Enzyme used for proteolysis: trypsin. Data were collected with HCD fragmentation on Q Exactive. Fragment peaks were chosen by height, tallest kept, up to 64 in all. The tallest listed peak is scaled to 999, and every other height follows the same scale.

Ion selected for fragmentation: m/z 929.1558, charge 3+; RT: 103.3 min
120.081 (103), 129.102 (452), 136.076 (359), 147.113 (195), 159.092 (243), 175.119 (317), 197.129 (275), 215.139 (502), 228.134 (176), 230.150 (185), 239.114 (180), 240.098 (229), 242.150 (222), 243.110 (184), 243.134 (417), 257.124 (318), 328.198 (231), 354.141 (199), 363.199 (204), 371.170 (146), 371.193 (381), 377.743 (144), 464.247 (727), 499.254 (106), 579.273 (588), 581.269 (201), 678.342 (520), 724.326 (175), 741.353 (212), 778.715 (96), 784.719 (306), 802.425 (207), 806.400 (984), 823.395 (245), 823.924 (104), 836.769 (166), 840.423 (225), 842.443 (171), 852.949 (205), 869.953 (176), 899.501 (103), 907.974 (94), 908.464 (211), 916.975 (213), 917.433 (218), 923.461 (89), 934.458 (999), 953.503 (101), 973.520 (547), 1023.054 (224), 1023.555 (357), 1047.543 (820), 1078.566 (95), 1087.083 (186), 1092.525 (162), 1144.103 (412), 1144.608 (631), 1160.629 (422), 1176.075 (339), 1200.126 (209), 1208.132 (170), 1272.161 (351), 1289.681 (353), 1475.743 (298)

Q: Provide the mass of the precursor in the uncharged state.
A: Mass (neutral) 2784.446 Da, computed as (m/z − 1.00728) × 3.

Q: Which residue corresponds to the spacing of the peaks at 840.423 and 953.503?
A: The residue mass of leucine or isoleucine (L/I) is 113.084, which matches the gap of 113.080.

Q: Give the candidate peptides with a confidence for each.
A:
#1 LEQQNQVLQTKWELLQQVDTSTR 0.99

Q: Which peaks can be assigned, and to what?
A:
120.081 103 unknown
129.102 452 unknown
136.076 359 unknown
147.113 195 unknown
159.092 243 Imm-W
175.119 317 y1
197.129 275 unknown
215.139 502 a2
228.134 176 int. QV
230.150 185 int. TK
239.114 180 unknown
240.098 229 unknown
242.150 222 int. LQ
243.110 184 int. QN
243.134 417 b2
257.124 318 int. QQ
328.198 231 unknown
354.141 199 unknown
363.199 204 y3
371.170 146 int. QQN
371.193 381 b3
377.743 144 unknown
464.247 727 y4
499.254 106 b4
579.273 588 y5
581.269 201 unknown
678.342 520 y6
724.326 175 b6-NH3
741.353 212 b6
778.715 96 unknown
784.719 306 unknown
802.425 207 y13^2+
806.400 984 y7
823.395 245 b7-NH3
823.924 104 unknown
836.769 166 unknown
840.423 225 b7
842.443 171 unknown
852.949 205 y14^2+
869.953 176 b14^2+
899.501 103 unknown
907.974 94 y15-H2O^2+
908.464 211 y15-NH3^2+
916.975 213 y15^2+
917.433 218 y8-NH3
923.461 89 unknown
934.458 999 y8
953.503 101 b8
973.520 547 y16^2+
1023.054 224 y17^2+
1023.555 357 y17^2+ iso1
1047.543 820 y9
1078.566 95 y18-NH3^2+
1087.083 186 y18^2+
1092.525 162 unknown
1144.103 412 y19^2+
1144.608 631 y19^2+ iso1
1160.629 422 y10
1176.075 339 unknown
1200.126 209 unknown
1208.132 170 y20^2+
1272.161 351 y21^2+
1289.681 353 unknown
1475.743 298 y12